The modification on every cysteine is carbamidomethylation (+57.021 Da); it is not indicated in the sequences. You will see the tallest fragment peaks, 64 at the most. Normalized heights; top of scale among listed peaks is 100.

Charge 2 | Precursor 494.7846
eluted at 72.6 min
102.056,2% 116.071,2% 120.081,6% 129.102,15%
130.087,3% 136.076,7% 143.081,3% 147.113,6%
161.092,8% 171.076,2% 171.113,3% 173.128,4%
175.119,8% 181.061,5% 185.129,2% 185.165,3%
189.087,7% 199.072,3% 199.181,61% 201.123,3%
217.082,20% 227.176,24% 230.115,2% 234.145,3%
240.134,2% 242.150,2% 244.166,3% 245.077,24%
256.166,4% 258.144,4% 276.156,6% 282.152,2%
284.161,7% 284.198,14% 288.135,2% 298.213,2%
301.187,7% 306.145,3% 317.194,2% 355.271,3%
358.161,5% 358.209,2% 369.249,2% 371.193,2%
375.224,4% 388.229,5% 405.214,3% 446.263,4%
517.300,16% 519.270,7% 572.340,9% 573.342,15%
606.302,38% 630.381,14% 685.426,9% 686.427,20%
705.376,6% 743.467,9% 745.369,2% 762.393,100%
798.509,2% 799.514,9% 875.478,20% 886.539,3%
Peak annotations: y1 +R at 175.119; y3 +AA at 317.194; y4 +A at 388.229; y5 +M at 519.270; y6 +S at 606.302; y7 +V at 705.376; y8 +G at 762.393; y9 +L at 875.478; b2 +IL at 227.176; b3 +G at 284.198; y8-NH3 at 745.369; a2 at 199.181; int(AA) at 143.081; int(LG) at 171.113
Proposed sequence: ILGVSMAAAR
Confidence: almost certain, 99%
Other candidates: none
Chemical formula: C42H77N13O12S | Calculated monoisotopic mass: 987.5535 Da | Precursor mass error: +1.1 ppm | Bonds covered: 8 of 9 | Residues the ladder does not order: none

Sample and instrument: Digested with trypsin. Fragmentation was done with HCD.